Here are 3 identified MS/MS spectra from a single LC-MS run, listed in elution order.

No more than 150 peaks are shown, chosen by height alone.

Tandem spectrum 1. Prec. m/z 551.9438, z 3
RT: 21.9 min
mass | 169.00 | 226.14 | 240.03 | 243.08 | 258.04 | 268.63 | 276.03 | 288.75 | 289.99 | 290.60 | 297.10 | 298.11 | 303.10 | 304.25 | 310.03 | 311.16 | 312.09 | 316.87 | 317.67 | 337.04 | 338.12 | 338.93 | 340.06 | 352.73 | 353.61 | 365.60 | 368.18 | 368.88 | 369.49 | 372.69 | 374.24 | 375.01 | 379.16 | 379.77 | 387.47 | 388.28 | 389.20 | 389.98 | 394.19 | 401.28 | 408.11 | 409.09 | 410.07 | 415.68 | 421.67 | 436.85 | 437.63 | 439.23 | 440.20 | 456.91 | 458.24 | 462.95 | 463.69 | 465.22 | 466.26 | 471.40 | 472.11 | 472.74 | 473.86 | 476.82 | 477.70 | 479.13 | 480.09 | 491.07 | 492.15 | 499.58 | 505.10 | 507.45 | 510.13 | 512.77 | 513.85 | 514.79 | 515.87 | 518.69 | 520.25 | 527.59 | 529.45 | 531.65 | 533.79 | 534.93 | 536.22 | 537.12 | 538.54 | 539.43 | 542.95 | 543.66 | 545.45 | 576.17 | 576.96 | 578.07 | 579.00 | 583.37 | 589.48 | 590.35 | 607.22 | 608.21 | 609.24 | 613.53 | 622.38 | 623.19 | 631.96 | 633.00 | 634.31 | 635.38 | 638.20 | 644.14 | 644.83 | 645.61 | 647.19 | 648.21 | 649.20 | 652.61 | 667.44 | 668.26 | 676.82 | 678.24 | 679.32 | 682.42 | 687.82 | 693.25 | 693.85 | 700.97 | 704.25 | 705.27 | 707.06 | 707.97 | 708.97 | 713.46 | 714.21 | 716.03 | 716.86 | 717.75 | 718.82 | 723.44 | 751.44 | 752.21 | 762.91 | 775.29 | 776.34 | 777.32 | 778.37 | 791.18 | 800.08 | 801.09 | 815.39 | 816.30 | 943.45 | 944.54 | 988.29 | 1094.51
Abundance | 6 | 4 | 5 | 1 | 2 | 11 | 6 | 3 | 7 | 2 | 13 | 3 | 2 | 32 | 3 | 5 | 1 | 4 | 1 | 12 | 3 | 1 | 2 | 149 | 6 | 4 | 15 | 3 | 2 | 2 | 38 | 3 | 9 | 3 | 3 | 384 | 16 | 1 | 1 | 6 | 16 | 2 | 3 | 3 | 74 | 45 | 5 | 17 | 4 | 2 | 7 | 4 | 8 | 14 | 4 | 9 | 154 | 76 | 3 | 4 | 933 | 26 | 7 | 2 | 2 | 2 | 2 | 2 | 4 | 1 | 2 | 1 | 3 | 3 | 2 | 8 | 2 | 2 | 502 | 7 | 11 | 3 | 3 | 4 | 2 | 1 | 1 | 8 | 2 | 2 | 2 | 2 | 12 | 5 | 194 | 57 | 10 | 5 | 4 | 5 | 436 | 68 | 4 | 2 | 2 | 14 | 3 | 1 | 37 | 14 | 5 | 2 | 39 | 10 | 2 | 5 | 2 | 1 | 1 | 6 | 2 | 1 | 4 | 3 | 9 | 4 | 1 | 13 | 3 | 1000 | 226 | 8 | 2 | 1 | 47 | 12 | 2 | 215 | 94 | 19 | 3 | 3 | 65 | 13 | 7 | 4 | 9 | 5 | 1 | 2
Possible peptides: {"M[+15.9949]SETAPAAPAAPAPVEK": 0.90}
Elemental formula: C71H116N18O25S | Precursor error: +1.0 ppm | Matched intensity: 19%
Peak annotations: b7²⁺ (352.73) | b8 (775.29) | b8²⁺ (388.28) | b9²⁺ (436.85) | y4 or b10²⁺ (472.11) | b8+i (776.34)

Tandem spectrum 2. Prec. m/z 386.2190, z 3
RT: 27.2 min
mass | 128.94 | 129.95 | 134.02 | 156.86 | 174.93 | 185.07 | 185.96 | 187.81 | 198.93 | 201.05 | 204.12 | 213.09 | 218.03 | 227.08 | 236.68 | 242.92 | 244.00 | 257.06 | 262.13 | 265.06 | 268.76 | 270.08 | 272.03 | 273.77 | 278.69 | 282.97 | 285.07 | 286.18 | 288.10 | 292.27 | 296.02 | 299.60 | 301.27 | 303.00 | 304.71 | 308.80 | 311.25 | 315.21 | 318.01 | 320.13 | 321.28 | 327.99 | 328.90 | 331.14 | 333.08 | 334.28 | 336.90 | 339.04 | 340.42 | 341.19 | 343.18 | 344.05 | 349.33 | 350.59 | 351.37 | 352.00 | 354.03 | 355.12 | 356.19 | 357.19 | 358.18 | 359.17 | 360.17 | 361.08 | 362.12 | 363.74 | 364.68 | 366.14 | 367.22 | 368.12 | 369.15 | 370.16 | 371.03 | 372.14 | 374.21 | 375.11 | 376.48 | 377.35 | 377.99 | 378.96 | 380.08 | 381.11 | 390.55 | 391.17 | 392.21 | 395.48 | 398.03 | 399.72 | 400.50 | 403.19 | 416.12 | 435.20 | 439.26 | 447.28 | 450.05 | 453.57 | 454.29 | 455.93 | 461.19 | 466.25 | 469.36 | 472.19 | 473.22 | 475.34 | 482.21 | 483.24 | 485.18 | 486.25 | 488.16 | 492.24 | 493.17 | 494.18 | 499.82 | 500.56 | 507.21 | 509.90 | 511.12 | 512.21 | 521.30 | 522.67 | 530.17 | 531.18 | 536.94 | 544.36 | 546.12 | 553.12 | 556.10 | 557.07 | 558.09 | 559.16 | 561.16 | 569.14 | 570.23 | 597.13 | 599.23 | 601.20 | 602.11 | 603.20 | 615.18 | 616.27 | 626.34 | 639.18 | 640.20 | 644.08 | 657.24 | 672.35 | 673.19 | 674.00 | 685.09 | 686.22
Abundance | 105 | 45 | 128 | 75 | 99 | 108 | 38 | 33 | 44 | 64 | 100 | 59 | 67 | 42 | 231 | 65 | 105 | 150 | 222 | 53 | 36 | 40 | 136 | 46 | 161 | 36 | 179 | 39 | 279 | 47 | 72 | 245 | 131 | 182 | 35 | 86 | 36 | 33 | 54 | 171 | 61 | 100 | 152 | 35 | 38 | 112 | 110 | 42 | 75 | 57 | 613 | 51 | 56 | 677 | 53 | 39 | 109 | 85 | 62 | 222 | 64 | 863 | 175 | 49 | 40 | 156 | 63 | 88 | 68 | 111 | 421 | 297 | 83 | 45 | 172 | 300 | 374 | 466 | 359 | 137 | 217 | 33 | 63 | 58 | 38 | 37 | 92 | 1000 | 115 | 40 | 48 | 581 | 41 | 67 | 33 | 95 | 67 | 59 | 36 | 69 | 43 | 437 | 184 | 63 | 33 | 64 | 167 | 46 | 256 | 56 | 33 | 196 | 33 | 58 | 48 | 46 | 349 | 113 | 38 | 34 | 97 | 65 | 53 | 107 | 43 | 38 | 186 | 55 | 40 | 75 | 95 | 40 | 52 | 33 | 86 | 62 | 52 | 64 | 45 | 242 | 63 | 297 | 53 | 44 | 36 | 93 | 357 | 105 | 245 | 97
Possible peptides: {"RQAEAELALR": 0.99}
Elemental formula: C48H85N17O16 | Precursor error: -0.7 ppm | Matched intensity: 31%
Peak annotations: y1 (174.93) | y2 (288.10) | y3 (359.17) | y4 (472.19) | y5²⁺ (301.27) | y6 (672.35) | y6²⁺ (336.90) | b2 (285.07) | b4 (485.18) | b5 (556.10) | b5²⁺ (278.69) | b6 (685.09) | b6²⁺ (343.18) | b7²⁺ (399.72) | b8²⁺ (435.20) | a1 (128.94) | a2 (257.06) | y3+i (360.17) | y4+i (473.22) | b4+i (486.25) | b5+i (557.07) | b6+i (686.22)

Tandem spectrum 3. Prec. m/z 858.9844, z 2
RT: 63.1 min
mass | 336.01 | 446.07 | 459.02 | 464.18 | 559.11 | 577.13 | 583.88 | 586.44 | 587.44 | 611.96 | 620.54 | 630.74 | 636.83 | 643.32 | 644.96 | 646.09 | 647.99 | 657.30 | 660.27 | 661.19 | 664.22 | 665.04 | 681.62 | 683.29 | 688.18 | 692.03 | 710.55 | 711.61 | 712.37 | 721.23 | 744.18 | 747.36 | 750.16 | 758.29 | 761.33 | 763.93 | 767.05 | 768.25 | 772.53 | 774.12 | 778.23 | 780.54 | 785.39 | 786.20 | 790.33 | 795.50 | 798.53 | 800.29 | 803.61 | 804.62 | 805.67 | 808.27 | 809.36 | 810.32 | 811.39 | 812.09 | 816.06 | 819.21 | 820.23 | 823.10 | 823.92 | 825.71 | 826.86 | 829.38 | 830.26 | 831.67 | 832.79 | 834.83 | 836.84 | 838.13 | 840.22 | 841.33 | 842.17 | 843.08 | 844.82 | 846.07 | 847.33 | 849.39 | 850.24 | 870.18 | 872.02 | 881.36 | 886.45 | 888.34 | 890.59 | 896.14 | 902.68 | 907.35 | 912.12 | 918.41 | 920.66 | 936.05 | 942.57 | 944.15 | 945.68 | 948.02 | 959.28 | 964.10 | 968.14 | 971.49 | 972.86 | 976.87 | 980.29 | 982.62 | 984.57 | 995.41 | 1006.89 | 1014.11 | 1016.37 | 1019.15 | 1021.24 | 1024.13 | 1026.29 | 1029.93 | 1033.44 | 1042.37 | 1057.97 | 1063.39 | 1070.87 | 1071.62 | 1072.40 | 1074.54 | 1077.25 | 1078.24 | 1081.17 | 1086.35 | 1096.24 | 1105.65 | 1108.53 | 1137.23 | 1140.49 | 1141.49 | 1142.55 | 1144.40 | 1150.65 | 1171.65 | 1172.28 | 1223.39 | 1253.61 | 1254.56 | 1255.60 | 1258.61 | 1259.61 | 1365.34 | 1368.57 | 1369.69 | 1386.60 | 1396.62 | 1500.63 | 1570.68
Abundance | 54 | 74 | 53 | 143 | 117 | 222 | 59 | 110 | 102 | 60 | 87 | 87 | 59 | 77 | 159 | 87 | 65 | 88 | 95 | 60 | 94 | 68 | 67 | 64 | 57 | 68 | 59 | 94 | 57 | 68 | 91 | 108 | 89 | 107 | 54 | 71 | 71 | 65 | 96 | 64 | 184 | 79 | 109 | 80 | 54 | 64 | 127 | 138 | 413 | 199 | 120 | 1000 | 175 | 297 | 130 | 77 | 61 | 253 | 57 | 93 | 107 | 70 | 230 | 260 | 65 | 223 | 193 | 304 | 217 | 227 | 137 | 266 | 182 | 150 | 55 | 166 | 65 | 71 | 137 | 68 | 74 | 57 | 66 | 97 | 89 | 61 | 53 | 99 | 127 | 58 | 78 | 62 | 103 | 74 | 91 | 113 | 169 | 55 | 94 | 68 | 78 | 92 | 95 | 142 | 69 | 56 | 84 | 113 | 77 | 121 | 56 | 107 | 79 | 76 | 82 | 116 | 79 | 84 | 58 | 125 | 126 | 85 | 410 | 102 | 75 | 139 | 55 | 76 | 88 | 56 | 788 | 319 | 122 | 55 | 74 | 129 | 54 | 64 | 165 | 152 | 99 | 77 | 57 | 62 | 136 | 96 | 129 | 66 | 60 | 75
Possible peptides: {"KGYDLPVDAISVQLAK": 0.99}
Elemental formula: C78H129N19O24 | Precursor error: +4.9 ppm | Matched intensity: 17%
Peak annotations: y7 (758.29) | y8 (829.38) | y11 (1140.49) | y12 (1253.61) | b5 (577.13) | b8 (888.34) | b9 (959.28) | b10 (1072.40) | b12 (1258.61) | b13 (1386.60) | b4-H2O (446.07) | b5-H2O (559.11) | y13 or b13-H2O (1368.57) | y8+i (830.26) | y11+i (1141.49) | y12+i (1254.56) | b12+i (1259.61)

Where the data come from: Peptides were produced with trypsin as the protease. Fragmentation method: CID. Fragment masses are of low resolution, good to about 0.5 m/z.